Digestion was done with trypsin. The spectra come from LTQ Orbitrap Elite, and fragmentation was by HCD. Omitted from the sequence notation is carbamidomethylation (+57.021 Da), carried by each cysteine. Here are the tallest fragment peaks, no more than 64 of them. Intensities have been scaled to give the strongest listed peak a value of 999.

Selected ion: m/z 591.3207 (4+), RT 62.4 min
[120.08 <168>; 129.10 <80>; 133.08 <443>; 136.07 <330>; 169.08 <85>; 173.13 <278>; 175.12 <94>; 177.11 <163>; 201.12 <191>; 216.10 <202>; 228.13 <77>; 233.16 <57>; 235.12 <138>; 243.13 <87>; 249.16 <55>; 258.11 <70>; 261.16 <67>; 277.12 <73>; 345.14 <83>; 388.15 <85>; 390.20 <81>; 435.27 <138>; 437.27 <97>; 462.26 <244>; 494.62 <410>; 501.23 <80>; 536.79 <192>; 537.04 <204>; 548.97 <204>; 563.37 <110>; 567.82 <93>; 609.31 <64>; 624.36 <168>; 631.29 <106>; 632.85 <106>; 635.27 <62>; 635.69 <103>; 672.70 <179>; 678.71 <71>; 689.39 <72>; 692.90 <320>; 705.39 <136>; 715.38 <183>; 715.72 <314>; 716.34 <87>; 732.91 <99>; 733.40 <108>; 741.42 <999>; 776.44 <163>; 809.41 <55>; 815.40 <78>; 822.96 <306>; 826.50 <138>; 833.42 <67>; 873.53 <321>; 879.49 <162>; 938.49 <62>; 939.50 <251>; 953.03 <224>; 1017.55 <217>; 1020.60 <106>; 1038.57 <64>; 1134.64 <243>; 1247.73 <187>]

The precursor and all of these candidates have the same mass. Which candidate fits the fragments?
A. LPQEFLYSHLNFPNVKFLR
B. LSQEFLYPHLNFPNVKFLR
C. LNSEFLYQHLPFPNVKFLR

B, peptide LSQEFLYPHLNFPNVKFLR. Matching b and y ions: 12 for A, 22 for B and 7 for C.

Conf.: confident
Labelled peaks: 175.12 [y1 +R], 435.27 [y3 +FL], 563.37 [y4 +K], 873.53 [y7 +PNV], 437.27 [y7 2+], 1020.60 [y8 +F], 1134.64 [y9 +N], 567.82 [y9 2+], 1247.73 [y10 +L], 624.36 [y10 2+], 692.90 [y11 2+ +H], 462.26 [y11 3+], 741.42 [y12 2+ +P], 494.62 [y12 3+], 822.96 [y13 2+ +Y], 548.97 [y13 3+], 879.49 [y14 2+ +L], 953.03 [y15 2+ +F], 635.69 [y15 3+], 1017.55 [y16 2+ +E], 678.71 [y16 3+], 201.12 [b2 +LS], 732.91 [y12-NH3 2+], 173.13 [a2], 216.10 [internal SQ], 228.13 [internal LN], 233.16 [internal FL-CO], 235.12 [internal PH], 258.11 [internal QE], 261.16 [internal FL], 277.12 [internal EF], 345.14 [internal SQE], 390.20 [internal EFL], 609.31 [internal PHLNF], 120.08 [Imm-F], 136.07 [Imm-Y], 733.40 [y12-NH3 2+ isotope]